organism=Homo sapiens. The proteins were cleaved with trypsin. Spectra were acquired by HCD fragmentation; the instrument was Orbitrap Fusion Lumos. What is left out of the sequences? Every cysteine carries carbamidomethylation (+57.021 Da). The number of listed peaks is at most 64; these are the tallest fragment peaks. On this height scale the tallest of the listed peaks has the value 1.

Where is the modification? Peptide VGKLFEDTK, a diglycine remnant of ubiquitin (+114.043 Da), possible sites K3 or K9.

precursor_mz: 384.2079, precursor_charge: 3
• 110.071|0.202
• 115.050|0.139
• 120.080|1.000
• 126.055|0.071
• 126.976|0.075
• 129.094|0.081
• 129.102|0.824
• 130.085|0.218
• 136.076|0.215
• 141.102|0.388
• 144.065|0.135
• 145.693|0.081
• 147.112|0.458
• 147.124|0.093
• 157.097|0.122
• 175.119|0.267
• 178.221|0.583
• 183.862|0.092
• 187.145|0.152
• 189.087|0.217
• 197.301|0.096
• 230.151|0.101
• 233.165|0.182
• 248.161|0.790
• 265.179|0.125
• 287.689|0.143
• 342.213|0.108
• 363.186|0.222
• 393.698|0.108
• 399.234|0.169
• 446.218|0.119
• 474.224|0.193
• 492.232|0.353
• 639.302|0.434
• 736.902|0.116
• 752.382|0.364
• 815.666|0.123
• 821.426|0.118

Checked against y1 at 147.112, y2 at 248.161 and y5 at 639.302: K3 fits, no fit for K9. The peptide is VGK[GG]LFEDTK; the site is K3.

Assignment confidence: 0.99
Peak identities: 147.112 [y1] | 248.161 [y2] | 363.186 [y3] | 492.232 [y4] | 639.302 [y5] | 752.382 [y6] | 157.097 [b2] | 399.234 [b3] | 130.085 [y1-NH3] | 230.151 [y2-H2O] | 129.102 [a2] | 120.080 [immonium F]